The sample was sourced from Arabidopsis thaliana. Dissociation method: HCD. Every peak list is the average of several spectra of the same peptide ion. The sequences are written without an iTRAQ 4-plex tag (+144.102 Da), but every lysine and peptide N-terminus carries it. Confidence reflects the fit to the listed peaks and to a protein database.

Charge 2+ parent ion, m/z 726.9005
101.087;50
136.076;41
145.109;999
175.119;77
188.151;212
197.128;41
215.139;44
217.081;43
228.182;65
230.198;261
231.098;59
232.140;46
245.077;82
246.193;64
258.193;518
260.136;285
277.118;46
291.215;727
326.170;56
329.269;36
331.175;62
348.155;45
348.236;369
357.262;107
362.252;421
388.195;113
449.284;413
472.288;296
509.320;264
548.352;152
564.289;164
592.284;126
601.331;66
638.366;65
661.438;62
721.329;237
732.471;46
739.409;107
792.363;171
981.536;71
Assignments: 145.109: whole tag | 232.140: a1 | 260.136: b1 | 291.215: y1 | 331.175: b2 | 348.155: internal FEA | 348.236: y2 | 388.195: b3 | 449.284: y3 | 548.352: y4 | 564.289: a5 | 592.284: b5 | 661.438: y5 | 721.329: b6 | 732.471: y6 | 792.363: b7
Candidate: DAGGFEALVTGK
Certainty: 0.99
Modifications: only the fixed ones | Elemental formula: C59[13C]6H105N15[15N]2O20 | Calculated monoisotopic mass: 1451.7864 Da | Matched intensity: 56%